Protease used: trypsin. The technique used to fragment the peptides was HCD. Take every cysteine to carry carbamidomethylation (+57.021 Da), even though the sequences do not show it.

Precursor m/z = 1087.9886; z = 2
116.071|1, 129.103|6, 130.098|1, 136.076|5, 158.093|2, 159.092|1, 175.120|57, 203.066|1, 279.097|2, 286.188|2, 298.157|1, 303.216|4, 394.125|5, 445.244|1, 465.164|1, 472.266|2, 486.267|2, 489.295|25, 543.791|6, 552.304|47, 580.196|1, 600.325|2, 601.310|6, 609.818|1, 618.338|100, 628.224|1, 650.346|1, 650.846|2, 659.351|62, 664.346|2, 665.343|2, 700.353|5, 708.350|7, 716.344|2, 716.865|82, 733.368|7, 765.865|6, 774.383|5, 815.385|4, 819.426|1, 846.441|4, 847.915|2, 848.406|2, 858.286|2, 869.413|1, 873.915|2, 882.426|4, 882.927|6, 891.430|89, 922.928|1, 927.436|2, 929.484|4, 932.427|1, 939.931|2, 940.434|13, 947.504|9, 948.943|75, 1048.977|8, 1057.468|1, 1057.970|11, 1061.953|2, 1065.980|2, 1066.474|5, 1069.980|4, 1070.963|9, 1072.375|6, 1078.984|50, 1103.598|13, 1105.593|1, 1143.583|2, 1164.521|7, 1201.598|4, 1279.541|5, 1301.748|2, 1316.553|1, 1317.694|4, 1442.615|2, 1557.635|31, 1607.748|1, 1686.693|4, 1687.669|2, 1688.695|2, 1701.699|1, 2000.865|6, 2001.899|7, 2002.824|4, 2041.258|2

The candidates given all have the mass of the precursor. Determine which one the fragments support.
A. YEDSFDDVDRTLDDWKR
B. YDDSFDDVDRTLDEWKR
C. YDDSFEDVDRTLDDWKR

Choice B (YDDSFDDVDRTLDEWKR).

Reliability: very high
Peak labels:
136.076	imm(Y)
158.093	y1-NH3
159.092	imm(W)
175.120	y1
203.066	internal DS
279.097	b2
286.188	y2-NH3
303.216	y2
394.125	b3
465.164	internal DDSF
472.266	y3-NH3
486.267	internal DRTL
489.295	y3
543.791	y8-NH3^2
552.304	y8^2
600.325	y4-H2O
601.310	y4-NH3
609.818	y9^2
618.338	y4
628.224	b5
650.346	y10-H2O^2
650.846	y10-NH3^2
659.351	y10^2
708.350	y11-NH3^2
716.344	y5-NH3
716.865	y11^2
733.368	y5
765.865	y12-NH3^2
774.383	y12^2
846.441	y6
847.915	y13^2
858.286	b7
882.426	y14-H2O^2
882.927	y14-NH3^2
891.430	y14^2
929.484	y7-H2O
939.931	y15-H2O^2
940.434	y15-NH3^2
947.504	y7
948.943	y15^2
1072.375	b9
1078.984	precursor-H2O^2
1103.598	y8
1201.598	y9-NH3
1317.694	y10
1442.615	b12
1557.635	b13
1686.693	b14
2000.865	b16